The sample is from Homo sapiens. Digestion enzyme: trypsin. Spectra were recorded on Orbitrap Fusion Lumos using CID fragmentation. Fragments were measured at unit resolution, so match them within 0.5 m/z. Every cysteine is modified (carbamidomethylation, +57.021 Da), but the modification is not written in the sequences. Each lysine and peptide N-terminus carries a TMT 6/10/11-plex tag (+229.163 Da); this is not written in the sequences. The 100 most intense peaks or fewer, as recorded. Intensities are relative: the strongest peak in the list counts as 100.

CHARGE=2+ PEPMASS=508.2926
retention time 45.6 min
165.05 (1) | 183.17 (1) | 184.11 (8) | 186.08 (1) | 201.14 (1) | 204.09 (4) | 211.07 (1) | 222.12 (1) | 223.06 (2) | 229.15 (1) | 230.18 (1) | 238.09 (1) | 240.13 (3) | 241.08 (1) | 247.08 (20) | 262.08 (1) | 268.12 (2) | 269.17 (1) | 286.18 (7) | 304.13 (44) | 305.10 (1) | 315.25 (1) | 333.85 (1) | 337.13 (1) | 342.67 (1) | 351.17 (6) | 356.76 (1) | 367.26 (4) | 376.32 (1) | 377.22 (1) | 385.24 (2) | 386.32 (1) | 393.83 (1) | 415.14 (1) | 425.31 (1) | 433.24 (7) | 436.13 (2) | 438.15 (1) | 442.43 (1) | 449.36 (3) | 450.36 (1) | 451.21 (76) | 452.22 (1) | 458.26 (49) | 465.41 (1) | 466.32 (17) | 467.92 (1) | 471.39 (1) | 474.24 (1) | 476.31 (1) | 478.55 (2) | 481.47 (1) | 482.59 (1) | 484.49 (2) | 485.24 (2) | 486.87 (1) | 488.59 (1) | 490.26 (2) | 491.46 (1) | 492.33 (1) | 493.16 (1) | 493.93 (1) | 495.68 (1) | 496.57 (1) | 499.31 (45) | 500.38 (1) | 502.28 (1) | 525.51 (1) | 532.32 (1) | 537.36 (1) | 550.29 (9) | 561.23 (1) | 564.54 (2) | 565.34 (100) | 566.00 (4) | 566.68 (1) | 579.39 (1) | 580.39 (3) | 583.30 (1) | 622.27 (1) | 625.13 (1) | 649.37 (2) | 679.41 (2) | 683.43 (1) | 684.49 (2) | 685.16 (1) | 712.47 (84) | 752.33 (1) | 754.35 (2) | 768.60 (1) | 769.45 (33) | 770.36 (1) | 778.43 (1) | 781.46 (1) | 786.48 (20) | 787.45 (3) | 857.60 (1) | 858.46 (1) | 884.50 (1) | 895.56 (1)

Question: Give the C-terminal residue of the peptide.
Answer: The residue is valine (V).

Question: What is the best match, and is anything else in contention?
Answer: HVVFGEV
Posterior probability: 99%

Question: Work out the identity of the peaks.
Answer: 247.08 -> y2, 286.18 -> y3-H2O, 304.13 -> y3, 367.26 -> b1, 385.24 -> b5^2+, 433.24 -> y4-H2O, 451.21 -> y4, 452.22 -> y4 M+1, 466.32 -> b2, 499.31 -> parent-H2O^2+, 550.29 -> y5, 565.34 -> b3, 684.49 -> a4, 712.47 -> b4, 769.45 -> b5, 770.36 -> b5 M+1